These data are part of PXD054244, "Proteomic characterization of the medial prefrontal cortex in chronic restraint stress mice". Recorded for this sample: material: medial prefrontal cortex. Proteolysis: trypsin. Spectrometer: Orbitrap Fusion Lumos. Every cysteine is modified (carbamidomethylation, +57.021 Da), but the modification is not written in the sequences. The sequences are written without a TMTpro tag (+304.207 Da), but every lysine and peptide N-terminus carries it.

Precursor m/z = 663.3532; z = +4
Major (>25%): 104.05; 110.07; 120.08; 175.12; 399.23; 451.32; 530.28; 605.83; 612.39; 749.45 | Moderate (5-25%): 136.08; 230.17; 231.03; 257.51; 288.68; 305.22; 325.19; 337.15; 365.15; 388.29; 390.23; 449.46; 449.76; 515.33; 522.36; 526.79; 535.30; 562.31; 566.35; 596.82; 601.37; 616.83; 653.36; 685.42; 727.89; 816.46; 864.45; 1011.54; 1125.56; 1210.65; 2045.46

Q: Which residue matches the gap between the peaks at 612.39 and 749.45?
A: The residue mass of histidine (H) is 137.06, which matches the gap of 137.06.

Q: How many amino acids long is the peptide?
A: 20 residues in total.

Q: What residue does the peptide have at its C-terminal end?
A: Residue: arginine (R).

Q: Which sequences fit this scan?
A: RDFLSEASIMGQFDHPNIIR
Confidence: 99%
Lower-ranked matches: none close

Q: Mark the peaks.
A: 175.12 [y1] | 515.33 [y4] | 612.39 [y5] | 749.45 [y6] | 1011.54 [y8] | 288.68 [b2^2+] | 526.79 [b6^2+] | 562.31 [b7^2+] | 1210.65 [b8] | 605.83 [b8^2+] | 727.89 [b10^2+] | 1125.56 [b17^2+] | 596.82 [b8-H2O^2+] | 653.36 [b9-H2O^2+] | 325.19 [internal PNI] | 104.05 [Imm-M] | 110.07 [Imm-H] | 120.08 [Imm-F] | 305.22 [tag ion]

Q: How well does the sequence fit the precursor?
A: The theoretical m/z is 663.3487, which gives an error of +6.7 ppm.